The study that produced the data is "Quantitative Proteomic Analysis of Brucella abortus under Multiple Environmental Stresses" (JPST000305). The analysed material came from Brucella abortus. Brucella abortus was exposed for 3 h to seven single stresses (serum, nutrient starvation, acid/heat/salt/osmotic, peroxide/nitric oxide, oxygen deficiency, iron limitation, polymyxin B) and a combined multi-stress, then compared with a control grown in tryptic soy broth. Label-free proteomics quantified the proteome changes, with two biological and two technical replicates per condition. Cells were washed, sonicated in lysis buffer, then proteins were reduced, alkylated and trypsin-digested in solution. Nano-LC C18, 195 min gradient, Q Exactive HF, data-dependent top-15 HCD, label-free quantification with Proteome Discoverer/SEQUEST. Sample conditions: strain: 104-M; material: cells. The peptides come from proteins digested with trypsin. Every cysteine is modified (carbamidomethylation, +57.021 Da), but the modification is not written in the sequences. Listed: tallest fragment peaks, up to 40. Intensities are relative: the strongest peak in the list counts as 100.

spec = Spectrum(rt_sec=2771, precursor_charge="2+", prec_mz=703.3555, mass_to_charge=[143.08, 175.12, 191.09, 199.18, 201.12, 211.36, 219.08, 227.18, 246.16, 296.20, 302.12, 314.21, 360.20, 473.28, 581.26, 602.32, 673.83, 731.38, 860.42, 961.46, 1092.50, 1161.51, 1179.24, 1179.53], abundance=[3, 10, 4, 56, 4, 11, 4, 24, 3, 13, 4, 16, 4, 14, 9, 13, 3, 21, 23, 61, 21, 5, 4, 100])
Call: LLSMTEEELNAR
Probability: 99%
Elemental formula: C58H100N16O22S
Precursor error: +3.2 ppm
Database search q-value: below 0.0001
Source protein: Corrinoid adenosyltransferase (cobO, Q57CJ3)
Peak annotations: 175.12 y1, 191.09 int SM-CO, 199.18 a2, 201.12 int LS, 219.08 int SM, 227.18 b2, 246.16 y2, 296.20 b3-H2O, 314.21 b3, 360.20 y3, 473.28 y4, 581.26 y10-H2O++, 602.32 y5, 731.38 y6, 860.42 y7, 961.46 y8, 1092.50 y9, 1179.53 y10